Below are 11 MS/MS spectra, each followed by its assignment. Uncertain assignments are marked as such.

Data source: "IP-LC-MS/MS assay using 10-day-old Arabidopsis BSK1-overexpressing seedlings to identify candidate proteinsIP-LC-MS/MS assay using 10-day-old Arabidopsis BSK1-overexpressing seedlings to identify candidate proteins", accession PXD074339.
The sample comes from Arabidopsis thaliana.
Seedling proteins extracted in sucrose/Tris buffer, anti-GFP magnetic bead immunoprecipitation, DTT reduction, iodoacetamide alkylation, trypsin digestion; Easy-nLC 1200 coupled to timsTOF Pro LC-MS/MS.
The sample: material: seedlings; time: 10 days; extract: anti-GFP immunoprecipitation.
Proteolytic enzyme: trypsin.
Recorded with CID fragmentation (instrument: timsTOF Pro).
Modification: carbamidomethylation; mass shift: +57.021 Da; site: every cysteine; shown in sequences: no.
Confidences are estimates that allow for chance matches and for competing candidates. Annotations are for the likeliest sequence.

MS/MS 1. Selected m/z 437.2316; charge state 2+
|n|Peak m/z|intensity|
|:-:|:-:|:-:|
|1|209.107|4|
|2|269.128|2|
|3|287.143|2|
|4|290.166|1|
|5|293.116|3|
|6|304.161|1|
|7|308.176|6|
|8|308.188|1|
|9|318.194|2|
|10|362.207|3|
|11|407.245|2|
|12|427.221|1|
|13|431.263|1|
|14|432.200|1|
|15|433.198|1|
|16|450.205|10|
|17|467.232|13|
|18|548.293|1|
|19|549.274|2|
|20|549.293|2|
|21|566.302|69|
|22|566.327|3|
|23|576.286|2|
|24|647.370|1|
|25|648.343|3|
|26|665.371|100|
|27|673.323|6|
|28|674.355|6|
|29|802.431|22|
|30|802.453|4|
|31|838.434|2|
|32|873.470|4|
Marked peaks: {"209.107": "b2", "287.143": "y2-NH3", "290.166": "b3-H2O", "293.116": "internal YE", "308.176": "b3", "407.245": "b4", "450.205": "y3-NH3", "467.232": "y3", "548.293": "y4-H2O", "549.274": "y4-NH3", "566.302": "y4", "648.343": "y5-NH3", "665.371": "y5", "802.431": "y6", "873.470": "precursor"}
Sequence: AHVVYER
Assignment confidence: confident

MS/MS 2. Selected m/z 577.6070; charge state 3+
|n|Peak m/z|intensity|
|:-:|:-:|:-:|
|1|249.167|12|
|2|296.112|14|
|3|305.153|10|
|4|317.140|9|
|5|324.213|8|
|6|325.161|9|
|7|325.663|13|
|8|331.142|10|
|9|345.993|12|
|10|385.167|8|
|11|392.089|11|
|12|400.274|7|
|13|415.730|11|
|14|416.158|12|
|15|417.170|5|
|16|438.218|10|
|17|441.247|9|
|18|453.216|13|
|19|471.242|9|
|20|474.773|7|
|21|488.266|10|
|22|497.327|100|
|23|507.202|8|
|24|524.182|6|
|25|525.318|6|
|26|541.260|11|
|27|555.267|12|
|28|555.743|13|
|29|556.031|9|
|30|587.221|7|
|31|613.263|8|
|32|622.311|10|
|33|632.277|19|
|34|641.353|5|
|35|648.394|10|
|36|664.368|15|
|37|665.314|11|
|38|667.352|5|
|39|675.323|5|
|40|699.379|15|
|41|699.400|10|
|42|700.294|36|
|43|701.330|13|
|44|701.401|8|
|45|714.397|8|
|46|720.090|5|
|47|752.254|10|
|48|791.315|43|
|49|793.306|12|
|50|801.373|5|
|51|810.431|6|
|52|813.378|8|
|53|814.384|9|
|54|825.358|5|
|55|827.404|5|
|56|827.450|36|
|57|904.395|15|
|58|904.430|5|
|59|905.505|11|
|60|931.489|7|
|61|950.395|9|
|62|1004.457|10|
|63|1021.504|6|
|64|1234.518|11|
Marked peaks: {"249.167": "y4^2", "400.274": "y3", "471.242": "b4", "497.327": "y4", "613.263": "b5-H2O", "665.314": "y11-H2O^2", "791.315": "b6", "810.431": "y7-NH3", "827.450": "y7", "904.395": "b7", "1234.518": "b10"}
Sequence: HFVSCCLQSDPPKR
Assignment confidence: probable

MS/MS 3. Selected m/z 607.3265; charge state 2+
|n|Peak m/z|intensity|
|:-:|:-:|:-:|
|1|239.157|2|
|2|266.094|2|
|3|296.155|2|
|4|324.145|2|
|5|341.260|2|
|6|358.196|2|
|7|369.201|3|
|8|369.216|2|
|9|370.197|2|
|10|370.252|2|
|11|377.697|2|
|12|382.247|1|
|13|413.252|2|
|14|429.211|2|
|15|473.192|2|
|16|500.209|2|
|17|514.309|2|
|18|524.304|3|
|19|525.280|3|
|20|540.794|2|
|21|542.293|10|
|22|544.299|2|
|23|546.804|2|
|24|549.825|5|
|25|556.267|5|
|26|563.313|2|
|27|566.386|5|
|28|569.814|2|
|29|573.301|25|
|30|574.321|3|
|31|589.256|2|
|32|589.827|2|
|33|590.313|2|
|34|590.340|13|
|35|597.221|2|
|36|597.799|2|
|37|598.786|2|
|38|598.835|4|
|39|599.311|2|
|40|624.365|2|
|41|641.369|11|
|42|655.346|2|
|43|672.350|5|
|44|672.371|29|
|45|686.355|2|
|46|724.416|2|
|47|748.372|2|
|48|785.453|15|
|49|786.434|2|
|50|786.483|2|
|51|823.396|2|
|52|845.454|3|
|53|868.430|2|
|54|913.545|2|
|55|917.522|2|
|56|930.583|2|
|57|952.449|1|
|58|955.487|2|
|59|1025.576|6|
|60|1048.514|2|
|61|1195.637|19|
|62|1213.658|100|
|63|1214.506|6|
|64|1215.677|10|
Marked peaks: {"369.201": "y3", "429.211": "b4", "542.293": "b5", "556.267": "y5-NH3", "641.369": "b6", "672.350": "y6", "785.453": "y7", "845.454": "b8", "913.545": "y8", "1213.658": "precursor"}
Sequence: DGQKIVGFHGR
Assignment confidence: confident

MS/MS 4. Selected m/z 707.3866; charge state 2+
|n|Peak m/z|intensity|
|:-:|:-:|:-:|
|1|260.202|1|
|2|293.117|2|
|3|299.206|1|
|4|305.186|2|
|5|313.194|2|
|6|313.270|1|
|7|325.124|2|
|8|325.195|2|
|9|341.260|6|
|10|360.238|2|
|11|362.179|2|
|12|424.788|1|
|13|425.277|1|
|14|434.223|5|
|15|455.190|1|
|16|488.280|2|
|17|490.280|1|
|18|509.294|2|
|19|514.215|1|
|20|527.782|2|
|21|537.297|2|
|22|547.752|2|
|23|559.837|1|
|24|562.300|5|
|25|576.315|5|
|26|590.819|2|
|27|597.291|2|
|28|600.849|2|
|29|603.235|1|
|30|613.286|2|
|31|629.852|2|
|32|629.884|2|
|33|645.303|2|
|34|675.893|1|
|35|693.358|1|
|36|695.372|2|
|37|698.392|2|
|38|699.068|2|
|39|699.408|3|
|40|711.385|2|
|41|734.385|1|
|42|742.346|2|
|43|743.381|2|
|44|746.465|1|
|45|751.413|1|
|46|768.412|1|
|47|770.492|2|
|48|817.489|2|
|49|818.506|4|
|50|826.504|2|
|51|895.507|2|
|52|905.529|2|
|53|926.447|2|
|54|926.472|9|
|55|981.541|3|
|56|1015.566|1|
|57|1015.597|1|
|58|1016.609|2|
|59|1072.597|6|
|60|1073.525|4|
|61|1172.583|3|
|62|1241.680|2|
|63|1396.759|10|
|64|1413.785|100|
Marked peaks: {"305.186": "y3", "341.260": "b3", "434.223": "y4", "590.819": "b10^2", "597.291": "y5", "693.358": "y6-NH3", "698.392": "precursor-H2O^2", "817.489": "b7", "926.447": "y8", "1073.525": "y9", "1172.583": "y10"}
Sequence: KLVFSELYEASK
Assignment confidence: probable

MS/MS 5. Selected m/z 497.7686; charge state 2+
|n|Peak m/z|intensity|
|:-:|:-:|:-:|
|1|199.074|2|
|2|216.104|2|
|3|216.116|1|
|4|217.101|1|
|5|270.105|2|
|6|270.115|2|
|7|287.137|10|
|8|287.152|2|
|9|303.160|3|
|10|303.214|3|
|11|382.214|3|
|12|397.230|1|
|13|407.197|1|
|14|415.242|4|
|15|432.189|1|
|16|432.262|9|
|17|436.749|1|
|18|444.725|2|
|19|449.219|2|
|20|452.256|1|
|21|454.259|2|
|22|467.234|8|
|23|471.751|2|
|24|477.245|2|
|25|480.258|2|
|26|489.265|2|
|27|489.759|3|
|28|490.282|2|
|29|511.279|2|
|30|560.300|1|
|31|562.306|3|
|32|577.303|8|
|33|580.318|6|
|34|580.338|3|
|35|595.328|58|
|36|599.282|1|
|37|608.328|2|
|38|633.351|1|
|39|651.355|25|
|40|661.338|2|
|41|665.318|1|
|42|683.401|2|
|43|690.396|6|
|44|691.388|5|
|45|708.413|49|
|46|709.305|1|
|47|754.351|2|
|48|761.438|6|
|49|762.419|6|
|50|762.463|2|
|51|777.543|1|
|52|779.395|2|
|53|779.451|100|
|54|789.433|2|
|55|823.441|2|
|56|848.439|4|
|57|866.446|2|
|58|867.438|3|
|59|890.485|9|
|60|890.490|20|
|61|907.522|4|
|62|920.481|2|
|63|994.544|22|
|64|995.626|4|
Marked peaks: {"199.074": "b2-NH3", "216.104": "b2", "270.115": "b3-NH3", "287.137": "b3", "303.214": "y2", "382.214": "b4-H2O", "432.262": "y3", "449.219": "internal YER", "454.259": "y7^2", "489.265": "precursor-NH3^2", "562.306": "internal LYER", "595.328": "y4", "690.396": "y5-H2O", "691.388": "y5-NH3", "708.413": "y5", "761.438": "y6-H2O", "762.419": "y6-NH3", "779.451": "y6", "848.439": "b7", "890.485": "y7-NH3", "994.544": "precursor"}
Sequence: SQALYERK
Assignment confidence: confident

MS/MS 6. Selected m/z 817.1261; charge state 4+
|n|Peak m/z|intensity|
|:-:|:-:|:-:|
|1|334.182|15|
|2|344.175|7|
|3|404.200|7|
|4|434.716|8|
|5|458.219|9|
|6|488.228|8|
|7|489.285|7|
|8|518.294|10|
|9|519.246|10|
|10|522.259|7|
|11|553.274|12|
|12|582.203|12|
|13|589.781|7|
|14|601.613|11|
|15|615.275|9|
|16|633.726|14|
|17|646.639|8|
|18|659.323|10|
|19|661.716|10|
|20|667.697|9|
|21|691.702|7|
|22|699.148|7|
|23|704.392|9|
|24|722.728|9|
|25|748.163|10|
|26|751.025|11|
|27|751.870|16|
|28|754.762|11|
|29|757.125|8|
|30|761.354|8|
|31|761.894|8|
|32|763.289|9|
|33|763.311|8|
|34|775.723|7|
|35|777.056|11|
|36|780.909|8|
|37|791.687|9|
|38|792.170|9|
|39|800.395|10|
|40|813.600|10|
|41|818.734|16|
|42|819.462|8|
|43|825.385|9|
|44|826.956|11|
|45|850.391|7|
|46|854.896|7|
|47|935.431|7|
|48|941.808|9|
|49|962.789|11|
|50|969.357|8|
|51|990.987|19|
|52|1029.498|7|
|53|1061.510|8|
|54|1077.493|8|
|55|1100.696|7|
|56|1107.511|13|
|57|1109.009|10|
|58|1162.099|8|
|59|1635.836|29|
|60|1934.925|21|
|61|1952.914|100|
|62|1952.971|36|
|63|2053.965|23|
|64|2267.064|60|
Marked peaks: {"334.182": "b3", "553.274": "y9^2", "800.395": "b8-H2O", "854.896": "y14-H2O^2", "1107.511": "y18^2", "1934.925": "y16-H2O", "1952.914": "y16", "2053.965": "y17", "2267.064": "y19-H2O"}
Sequence: SVFVGNVDYACTPEEVQQHFQTCGTVHR
Assignment confidence: possible

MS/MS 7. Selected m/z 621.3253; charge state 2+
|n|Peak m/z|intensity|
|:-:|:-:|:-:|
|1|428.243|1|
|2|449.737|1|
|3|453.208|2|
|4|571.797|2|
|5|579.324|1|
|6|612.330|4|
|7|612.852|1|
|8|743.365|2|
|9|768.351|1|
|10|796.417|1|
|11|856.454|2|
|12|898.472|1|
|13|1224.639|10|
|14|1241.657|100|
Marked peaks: {"428.243": "y3-H2O", "571.797": "y9^2", "612.330": "precursor-H2O^2", "768.351": "y6-NH3", "796.417": "b7"}
Sequence: VMILSHDRDR
Assignment confidence: possible

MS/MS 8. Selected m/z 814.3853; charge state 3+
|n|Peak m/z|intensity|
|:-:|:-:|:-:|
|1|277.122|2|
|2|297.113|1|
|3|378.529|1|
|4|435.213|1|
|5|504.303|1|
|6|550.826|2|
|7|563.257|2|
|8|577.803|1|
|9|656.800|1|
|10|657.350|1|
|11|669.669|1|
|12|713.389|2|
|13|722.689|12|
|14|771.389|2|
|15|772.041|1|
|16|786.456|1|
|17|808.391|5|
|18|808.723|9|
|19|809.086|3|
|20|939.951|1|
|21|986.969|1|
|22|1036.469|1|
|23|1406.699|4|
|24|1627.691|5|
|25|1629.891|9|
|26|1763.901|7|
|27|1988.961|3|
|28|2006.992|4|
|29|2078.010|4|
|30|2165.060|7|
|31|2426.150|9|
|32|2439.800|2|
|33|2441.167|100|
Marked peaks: {"277.122": "b2", "563.257": "b5", "713.389": "y6-NH3", "808.391": "precursor-H2O^3", "808.723": "precursor-NH3^3", "939.951": "y16^2", "1406.699": "y12", "1763.901": "y15", "1988.961": "y17-H2O", "2006.992": "y17", "2078.010": "y18", "2165.060": "y19", "2441.167": "precursor"}
Sequence: EFSAQDNKDLYAEEAAAQRER
Assignment confidence: probable

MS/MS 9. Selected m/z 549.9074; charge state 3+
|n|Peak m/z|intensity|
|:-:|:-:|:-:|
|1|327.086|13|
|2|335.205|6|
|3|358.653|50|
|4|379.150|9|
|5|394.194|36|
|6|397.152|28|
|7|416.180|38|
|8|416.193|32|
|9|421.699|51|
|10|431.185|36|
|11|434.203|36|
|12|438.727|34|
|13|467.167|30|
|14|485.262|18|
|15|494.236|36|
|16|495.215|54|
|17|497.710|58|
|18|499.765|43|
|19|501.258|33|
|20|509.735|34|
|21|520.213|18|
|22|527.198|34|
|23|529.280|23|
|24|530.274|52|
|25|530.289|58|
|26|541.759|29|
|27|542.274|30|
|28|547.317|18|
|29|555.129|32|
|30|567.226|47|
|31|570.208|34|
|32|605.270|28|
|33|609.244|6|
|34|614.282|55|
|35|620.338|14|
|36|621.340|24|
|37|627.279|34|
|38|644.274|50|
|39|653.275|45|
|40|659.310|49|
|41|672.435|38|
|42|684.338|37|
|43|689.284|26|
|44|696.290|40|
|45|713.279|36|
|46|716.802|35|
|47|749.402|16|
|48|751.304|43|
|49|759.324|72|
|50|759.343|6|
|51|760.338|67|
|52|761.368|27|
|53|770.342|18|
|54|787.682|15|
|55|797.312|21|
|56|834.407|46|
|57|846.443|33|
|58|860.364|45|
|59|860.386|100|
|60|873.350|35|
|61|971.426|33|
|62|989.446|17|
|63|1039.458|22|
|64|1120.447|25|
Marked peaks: {"495.215": "y9^2", "529.280": "y5", "627.279": "y6-NH3", "659.310": "b7", "716.802": "y14^2", "751.304": "b15^2", "759.324": "y7", "770.342": "b8-H2O", "860.364": "y8"}
Sequence: SKAGGEEETDDGHSTK
Assignment confidence: probable

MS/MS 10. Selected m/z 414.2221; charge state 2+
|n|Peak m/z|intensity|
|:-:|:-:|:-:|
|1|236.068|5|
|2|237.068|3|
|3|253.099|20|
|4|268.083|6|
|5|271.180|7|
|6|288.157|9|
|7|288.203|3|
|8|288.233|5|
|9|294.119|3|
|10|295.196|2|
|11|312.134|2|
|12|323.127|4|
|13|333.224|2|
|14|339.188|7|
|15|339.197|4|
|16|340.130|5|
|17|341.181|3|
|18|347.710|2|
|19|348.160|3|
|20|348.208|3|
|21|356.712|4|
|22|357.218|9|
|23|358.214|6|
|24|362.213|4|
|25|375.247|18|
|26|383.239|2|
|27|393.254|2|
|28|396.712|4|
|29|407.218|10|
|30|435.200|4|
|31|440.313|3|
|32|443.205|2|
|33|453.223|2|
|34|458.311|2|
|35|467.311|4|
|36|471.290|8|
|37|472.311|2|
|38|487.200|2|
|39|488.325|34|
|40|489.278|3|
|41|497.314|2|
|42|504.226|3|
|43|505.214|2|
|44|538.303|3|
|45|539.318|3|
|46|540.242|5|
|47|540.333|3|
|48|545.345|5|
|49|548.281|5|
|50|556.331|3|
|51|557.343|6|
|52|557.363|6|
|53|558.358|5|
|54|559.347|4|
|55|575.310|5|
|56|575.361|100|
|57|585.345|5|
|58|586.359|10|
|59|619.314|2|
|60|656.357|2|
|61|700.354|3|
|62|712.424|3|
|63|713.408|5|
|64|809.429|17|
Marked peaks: {"253.099": "b2", "271.180": "y2-NH3", "288.157": "internal SIS", "288.203": "y2", "312.134": "a3", "340.130": "b3", "347.710": "y6-H2O^2", "356.712": "y6^2", "358.214": "y3-NH3", "375.247": "y3", "435.200": "b4-H2O", "453.223": "b4", "471.290": "y4-NH3", "488.325": "y4", "540.242": "b5", "557.343": "y5-H2O", "575.361": "y5", "712.424": "y6"}
Sequence: DHSISLR
Assignment confidence: confident

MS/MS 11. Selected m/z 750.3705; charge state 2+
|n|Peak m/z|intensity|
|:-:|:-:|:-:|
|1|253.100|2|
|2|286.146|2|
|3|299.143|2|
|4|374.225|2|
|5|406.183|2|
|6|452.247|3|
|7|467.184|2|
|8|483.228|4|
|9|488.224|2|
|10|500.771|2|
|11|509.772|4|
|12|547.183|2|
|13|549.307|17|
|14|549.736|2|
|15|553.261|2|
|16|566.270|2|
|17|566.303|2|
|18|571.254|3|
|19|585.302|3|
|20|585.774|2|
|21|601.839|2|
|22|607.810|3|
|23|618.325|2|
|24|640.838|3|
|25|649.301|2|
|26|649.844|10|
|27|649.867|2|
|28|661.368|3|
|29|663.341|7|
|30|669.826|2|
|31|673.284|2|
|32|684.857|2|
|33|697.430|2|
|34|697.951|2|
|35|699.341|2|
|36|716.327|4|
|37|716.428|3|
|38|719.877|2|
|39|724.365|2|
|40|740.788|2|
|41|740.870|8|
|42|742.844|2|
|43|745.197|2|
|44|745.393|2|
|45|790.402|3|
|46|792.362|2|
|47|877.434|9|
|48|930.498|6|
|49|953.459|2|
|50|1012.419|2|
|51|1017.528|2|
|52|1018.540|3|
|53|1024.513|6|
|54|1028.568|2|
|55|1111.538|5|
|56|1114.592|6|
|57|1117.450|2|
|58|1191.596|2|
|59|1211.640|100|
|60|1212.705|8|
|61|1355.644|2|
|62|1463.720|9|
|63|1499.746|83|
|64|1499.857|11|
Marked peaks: {"483.228": "b5", "549.307": "y5", "640.838": "y12-H2O^2", "649.301": "b7-H2O", "649.844": "y12^2", "930.498": "y8", "1017.528": "y9", "1114.592": "y10", "1211.640": "y11", "1499.746": "precursor"}
Sequence: NSSPPSPFHPAAYK
Assignment confidence: probable